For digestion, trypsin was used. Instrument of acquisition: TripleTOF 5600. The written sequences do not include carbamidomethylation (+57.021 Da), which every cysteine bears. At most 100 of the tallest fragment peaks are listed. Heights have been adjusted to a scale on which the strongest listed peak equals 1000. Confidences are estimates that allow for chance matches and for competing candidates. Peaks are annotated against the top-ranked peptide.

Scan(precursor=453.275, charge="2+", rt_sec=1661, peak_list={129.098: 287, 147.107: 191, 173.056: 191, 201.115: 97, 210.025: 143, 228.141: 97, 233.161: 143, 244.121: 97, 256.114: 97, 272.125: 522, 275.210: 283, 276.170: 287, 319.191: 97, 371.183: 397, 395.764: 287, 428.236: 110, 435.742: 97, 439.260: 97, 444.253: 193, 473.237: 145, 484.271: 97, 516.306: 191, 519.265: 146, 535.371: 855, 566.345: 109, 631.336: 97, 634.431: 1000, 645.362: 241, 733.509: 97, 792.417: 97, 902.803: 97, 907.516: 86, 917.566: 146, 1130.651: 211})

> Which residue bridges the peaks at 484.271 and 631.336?
That is a gap of 147.065, so it matches phenylalanine (F) (residue mass 147.068).

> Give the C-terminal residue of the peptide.
Lysine (K)

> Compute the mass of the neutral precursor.
The neutral mass is 904.535 Da, from (m/z − 1.00728) × 2.

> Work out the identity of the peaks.
mz,ion
275.210,y2+
535.371,y4+
634.431,y5+
733.509,y6+
395.764,y7++
173.056,b2+
272.125,b3+
484.271,b5+
631.336,b6+
276.170,int FK

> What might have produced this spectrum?
DGVVLFKK
Estimated probability: 0.99

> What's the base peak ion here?
Ion: y5+. m/z: 634.431. Corresponds to the last 5 residues (VLFKK), charge 1+.